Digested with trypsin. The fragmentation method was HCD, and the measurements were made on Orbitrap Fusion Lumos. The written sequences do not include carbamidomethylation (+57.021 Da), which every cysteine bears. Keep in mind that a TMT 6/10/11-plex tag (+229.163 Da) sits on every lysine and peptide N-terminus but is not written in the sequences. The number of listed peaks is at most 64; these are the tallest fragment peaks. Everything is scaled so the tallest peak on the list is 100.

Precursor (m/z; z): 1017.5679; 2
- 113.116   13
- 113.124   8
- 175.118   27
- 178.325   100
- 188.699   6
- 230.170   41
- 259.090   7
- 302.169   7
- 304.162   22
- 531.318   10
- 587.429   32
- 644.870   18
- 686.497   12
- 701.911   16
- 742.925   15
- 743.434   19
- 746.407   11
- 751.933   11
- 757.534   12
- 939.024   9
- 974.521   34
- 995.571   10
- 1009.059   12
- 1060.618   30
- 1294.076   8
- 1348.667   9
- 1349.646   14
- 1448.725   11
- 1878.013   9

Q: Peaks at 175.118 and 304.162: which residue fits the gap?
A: The separation is 129.044, consistent with glutamate (E) at residue mass 129.043.

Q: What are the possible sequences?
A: KVAGMDVELTVEER 99%

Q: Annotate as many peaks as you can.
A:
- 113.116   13 ?
- 113.124   8 ?
- 175.118   27 y1
- 178.325   100 ?
- 188.699   6 ?
- 230.170   41 whole tag
- 259.090   7 ?
- 302.169   7 ?
- 304.162   22 y2
- 531.318   10 ?
- 587.429   32 b1
- 644.870   18 b8++
- 686.497   12 b2
- 701.911   16 ?
- 742.925   15 b10-H2O++
- 743.434   19 b10-NH3++
- 746.407   11 y6
- 751.933   11 b10++
- 757.534   12 b3
- 939.024   9 ?
- 974.521   34 y8
- 995.571   10 ?
- 1009.059   12 prec-NH3++
- 1060.618   30 b6
- 1294.076   8 ?
- 1348.667   9 ?
- 1349.646   14 ?
- 1448.725   11 ?
- 1878.013   9 ?

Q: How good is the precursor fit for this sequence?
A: Taking 1017.5689 as the calculated m/z, the error equals -1.0 ppm.

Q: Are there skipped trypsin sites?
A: 1 altogether: after K1.

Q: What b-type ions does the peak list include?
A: b1, b2, b3, b6, b8 and b10.